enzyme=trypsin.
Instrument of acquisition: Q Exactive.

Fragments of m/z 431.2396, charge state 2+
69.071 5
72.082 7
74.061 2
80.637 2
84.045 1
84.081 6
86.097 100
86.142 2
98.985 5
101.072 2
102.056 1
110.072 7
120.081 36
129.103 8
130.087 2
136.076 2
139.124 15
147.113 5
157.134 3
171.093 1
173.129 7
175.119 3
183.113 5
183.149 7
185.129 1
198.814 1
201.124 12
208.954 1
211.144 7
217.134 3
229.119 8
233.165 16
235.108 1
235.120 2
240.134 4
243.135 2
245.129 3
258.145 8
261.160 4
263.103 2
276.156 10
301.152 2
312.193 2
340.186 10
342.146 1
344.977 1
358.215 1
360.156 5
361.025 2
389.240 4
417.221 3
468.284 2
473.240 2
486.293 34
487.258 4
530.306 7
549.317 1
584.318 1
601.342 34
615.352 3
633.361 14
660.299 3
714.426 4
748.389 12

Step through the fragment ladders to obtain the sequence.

In neutral form, the 2+ precursor at m/z 431.2396 has a mass of 860.465 Da.

Stepping through the y ions from the C-terminus, beginning from water plus a proton (19.018):
y1 147.113: +128.095 = K
y2 276.156: +129.043 = E
y3 389.240: +113.084 = L/I
y4 486.293: +97.053 = P
y5 633.361: +147.068 = F
y6 748.389: +115.028 = D
Gap between the last y ion and the whole peptide (MH+): 113.08 = L/I

From a start of one proton (1.007), the b ions read from the N-terminal end:
b2 229.119: +228.112 = perhaps D + L/I, or E + V, or M + P (order unknown)
b4 473.240: +244.121 = perhaps F + P, or L/I + M (order unknown)
Going from the last b ion to the whole peptide (MH+ minus water): 370.22 = a gap, not read here

Result: IDFPLEK, 860.464 Da (calculated). The masses do not tell L from I, so that choice is not read from the ladders.

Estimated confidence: 0.98
Peak assignments: imm. E-H2O = 84.045, imm. K-NH3 = 84.081, imm. L/I = 86.097, imm. E = 102.056, imm. F = 120.081, y1-H2O = 129.103, y1-NH3 = 130.087, y1 = 147.113, internal PL-CO = 183.149, a2 = 201.124, internal PL = 211.144, internal FP-CO = 217.134, b2 = 229.119, internal DF-CO = 235.108, internal LE = 243.135, internal FP = 245.129, y2-H2O = 258.145, internal DF = 263.103, y2 = 276.156, internal PLE = 340.186, internal FPL = 358.215, internal DFP = 360.156, y3 = 389.240, y4-H2O = 468.284, b4 = 473.240, y4 = 486.293, internal FPLE = 487.258, y5-H2O = 615.352, y5 = 633.361, y6 = 748.389